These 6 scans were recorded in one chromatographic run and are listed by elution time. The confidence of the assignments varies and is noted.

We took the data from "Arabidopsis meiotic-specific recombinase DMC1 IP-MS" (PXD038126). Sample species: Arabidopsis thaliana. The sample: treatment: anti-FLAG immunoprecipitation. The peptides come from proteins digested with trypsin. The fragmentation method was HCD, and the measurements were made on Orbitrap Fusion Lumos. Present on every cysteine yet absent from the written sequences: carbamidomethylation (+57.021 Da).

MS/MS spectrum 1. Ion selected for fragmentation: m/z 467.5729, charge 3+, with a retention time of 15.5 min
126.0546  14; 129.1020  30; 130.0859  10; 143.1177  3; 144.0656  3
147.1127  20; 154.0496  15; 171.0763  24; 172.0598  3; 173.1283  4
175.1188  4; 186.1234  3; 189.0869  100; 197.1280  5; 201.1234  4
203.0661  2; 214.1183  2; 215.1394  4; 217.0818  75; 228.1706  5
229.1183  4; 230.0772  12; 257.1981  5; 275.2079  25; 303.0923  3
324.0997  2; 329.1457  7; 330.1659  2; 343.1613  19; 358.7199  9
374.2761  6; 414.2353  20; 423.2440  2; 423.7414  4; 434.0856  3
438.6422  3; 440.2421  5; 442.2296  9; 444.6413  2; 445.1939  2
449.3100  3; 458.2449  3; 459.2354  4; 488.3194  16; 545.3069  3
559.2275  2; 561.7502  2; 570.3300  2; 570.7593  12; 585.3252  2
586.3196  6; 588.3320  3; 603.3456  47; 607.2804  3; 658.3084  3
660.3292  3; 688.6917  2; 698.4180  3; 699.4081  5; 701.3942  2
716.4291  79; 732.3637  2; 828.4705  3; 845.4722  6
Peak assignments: none
Proposed peptides: no peptide assigned
Several fragments fit a peptide of similar m/z: SEIDNVKK (2+), giving y1 147.1127, b2 217.0818, y2 275.2079, b3 330.1659, y3 374.2761, b4 445.1939, y4 488.3194, y5 603.3456, b6 658.3084, y6 716.4291, y7 845.4722

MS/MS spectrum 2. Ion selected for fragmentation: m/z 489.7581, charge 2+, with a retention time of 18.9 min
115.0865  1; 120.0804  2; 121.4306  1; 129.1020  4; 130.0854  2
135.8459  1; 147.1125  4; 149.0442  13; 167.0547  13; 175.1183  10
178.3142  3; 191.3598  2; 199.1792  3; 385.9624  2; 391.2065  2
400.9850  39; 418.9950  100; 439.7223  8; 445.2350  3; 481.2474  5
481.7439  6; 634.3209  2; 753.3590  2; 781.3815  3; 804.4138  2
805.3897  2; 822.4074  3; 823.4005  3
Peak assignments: none
Proposed peptides: unidentified

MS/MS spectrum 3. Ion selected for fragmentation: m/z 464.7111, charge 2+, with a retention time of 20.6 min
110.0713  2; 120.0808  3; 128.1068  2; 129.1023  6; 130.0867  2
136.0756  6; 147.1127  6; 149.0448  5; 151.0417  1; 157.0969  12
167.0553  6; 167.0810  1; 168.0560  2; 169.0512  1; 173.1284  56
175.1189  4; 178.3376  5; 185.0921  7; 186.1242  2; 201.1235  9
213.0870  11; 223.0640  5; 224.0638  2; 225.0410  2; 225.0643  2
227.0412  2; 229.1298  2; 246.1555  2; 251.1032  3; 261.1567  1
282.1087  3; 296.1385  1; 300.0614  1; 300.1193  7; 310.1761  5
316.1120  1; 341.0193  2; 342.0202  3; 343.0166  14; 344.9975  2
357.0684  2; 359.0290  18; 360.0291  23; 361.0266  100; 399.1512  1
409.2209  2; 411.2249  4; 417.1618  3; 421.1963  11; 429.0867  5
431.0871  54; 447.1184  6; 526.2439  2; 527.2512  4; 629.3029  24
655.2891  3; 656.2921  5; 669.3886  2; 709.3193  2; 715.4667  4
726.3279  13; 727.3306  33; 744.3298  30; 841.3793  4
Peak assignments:
mz,ion
136.0756,immonium Y
157.0969,a2
167.0810,b2-H2O
175.1189,y1
185.0921,b2
229.1298,y2-NH3
246.1555,y2
282.1087,b3-H2O
300.1193,b3
409.2209,y3
421.1963,y7++
629.3029,y5
726.3279,y6-H2O
744.3298,y6
841.3793,y7
Proposed peptides:
#1 SPDYGYAR, probability 90%
Matched intensity: 23%

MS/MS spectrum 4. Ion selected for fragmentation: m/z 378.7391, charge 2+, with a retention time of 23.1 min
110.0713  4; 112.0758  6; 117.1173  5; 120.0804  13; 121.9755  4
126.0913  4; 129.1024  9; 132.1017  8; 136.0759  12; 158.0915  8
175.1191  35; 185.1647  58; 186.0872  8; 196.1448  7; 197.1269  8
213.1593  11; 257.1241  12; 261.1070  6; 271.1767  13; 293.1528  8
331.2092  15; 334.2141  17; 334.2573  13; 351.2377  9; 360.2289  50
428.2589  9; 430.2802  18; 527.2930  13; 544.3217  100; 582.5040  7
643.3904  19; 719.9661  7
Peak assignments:
mz,ion
158.0915,y1-NH3
175.1191,y1
185.1647,a2
186.0872,int. NA
213.1593,b2
257.1241,int. NAA
271.1767,y2-NH3
430.2802,y4
527.2930,y5-NH3
544.3217,y5
643.3904,y6
Proposed peptides:
#1 LVNAALR, probability 80%
#2 something else, probability 20%

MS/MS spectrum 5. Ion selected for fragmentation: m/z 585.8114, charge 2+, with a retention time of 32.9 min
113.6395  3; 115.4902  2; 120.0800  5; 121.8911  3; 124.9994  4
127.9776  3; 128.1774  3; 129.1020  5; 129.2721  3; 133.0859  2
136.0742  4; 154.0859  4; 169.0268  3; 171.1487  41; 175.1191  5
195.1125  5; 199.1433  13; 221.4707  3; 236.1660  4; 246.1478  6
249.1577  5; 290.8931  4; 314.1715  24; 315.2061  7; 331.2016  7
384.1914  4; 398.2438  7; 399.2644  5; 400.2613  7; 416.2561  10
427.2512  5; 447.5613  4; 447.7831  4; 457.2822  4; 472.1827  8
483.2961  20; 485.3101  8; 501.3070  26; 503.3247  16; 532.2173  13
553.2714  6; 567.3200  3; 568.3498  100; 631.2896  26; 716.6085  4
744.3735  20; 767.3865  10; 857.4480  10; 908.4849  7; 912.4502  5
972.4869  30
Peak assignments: none
Proposed peptides: unidentified

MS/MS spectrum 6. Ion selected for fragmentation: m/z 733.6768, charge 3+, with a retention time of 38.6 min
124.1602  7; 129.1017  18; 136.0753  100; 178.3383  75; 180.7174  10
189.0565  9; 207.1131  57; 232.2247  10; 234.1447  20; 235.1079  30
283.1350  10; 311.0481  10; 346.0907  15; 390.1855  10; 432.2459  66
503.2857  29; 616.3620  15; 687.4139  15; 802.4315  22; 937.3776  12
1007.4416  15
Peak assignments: none
Proposed peptides: not identified